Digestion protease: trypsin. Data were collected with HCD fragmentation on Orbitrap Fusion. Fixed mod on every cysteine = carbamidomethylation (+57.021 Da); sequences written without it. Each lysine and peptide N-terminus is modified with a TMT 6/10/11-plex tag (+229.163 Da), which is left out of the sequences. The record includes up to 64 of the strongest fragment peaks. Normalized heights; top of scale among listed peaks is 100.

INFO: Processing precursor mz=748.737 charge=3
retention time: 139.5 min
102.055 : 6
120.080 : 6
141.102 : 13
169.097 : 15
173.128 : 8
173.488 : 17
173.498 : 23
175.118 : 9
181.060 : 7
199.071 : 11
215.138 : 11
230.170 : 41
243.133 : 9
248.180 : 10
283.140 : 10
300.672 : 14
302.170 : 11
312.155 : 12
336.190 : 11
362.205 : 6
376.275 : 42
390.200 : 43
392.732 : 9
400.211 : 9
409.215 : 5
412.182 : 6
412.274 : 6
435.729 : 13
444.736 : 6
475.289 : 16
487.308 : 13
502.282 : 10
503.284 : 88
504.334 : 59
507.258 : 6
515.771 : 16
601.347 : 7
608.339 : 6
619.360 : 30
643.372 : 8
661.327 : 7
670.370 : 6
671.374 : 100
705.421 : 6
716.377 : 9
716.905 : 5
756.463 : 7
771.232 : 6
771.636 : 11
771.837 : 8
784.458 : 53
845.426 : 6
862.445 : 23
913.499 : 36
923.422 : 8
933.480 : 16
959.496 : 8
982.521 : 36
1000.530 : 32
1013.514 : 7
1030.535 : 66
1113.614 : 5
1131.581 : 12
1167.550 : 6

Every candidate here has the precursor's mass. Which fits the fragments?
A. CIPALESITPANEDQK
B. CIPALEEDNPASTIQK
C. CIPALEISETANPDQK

A, sequence CIPALESITPANEDQK.

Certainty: 0.99
Ion assignments: imm E 102.055; int PA-CO 141.102; int PA 169.097; int IT 215.138; tag ion 230.170; int LE 243.133; int PAN 283.140; int SIT 302.170; a1 362.205; y1 376.275; b1 390.200; int PANE 412.182; a2 475.289; y2-NH3 487.308; b2 503.284; y2 504.334; y7-NH3^2+ 507.258; y7^2+ 515.771; y3-H2O 601.347; y3 619.360; b4 671.374; a5 756.463; b5 784.458; y5-NH3 845.426; y5 862.445; b6 913.499; y6 933.480; b7-H2O 982.521; b7 1000.530; y7-NH3 1013.514; y7 1030.535; b8 1113.614; y8 1131.581